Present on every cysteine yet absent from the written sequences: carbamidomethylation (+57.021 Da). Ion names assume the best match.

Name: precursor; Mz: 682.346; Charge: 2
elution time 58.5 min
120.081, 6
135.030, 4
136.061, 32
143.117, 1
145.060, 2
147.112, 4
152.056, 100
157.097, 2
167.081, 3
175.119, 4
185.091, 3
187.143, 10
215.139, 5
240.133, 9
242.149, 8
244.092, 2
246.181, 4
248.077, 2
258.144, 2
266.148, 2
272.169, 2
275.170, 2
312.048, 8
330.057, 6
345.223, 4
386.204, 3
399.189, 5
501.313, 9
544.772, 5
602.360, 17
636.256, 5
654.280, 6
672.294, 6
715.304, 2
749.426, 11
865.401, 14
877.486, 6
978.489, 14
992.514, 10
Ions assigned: 120.081 is imm F | 145.060 is b1+ | 147.112 is y1+ | 240.133 is b2-H2O+ | 246.181 is y2+ | 258.144 is b2+ | 386.204 is b3+ | 544.772 is y9-H2O++ | 865.401 is y7+ | 978.489 is y8+
Interpretation: [+43.0058]-TLQLDNNFEVK (confidence 0.90)
Molecular formula: C59H94N16O21; From protein: Pre-mRNA-processing factor 19 (PRPF19, Q9UMS4); Measured neutral mass: 1362.677 Da; Residues whose order the peaks leave open: D5-E9

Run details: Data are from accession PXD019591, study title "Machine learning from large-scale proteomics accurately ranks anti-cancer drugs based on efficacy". The sample originates from Homo sapiens. Sample conditions: material: cancer cell line. Enzyme: trypsin. Spectra were acquired on Q Exactive Plus.